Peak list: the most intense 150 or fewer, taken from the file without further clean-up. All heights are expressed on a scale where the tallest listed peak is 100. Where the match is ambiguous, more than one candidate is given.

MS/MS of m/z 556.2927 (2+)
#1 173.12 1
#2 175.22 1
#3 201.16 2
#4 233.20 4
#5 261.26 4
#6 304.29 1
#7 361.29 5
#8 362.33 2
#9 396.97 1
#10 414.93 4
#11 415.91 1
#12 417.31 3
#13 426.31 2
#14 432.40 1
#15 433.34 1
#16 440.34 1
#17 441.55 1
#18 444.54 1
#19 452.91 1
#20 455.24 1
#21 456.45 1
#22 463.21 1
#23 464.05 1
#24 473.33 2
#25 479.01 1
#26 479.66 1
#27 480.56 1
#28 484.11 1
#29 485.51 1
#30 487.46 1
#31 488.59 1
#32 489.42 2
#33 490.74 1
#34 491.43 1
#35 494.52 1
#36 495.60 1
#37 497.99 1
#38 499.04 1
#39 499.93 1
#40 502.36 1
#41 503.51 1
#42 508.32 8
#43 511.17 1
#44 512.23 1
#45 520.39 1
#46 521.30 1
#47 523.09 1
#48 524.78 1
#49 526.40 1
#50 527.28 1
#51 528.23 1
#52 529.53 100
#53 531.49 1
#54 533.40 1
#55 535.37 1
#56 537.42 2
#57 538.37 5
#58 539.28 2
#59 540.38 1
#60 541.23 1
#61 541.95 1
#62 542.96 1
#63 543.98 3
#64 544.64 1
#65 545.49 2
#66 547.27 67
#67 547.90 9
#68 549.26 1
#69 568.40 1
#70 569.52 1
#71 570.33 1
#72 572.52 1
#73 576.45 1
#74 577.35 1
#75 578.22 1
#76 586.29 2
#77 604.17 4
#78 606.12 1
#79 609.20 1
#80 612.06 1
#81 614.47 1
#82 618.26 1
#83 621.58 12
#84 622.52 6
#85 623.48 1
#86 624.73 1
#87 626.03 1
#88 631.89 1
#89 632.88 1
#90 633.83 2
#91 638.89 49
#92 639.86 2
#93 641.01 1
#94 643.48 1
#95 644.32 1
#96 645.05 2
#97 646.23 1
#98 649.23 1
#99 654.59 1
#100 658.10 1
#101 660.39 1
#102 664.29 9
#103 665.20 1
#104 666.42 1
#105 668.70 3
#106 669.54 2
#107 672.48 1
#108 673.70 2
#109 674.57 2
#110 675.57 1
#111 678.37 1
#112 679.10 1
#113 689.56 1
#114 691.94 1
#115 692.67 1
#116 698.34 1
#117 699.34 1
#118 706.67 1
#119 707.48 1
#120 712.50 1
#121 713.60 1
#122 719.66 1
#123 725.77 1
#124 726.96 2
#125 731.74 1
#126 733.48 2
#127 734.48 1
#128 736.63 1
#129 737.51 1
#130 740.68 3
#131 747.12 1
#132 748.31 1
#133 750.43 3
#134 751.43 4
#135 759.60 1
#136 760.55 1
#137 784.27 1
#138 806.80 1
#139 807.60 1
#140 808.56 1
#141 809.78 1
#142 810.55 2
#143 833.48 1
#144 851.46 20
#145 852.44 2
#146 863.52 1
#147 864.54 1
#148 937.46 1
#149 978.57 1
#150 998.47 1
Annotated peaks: y3 at 361.29; y4 at 508.32; y5 at 621.58; y6 at 750.43; y7 at 851.46; b2 at 261.26; b6 at 751.43; y7-H2O 2+ at 417.31; b5-H2O at 586.29; a2 at 233.20; parent-H2O 2+ at 547.27; y3 isotope at 362.33; y5 isotope at 622.52; y7 isotope at 852.44
Peptide candidates:
1) LFTELFGER - 0.70
2) LFTEIFGER - 0.25
Mass alone cannot separate the I and L versions.
Measured neutral mass: 1110.571 Da

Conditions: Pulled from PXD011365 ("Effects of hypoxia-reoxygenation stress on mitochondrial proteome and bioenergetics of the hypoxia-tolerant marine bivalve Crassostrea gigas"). Biological source: Magallana gigas. The sample: material: gill mitochondria; extract: phosphoprotein-enriched mitochondrial proteins. Proteins were cut into peptides with trypsin. Fragment m/z values are accurate only to about 0.5.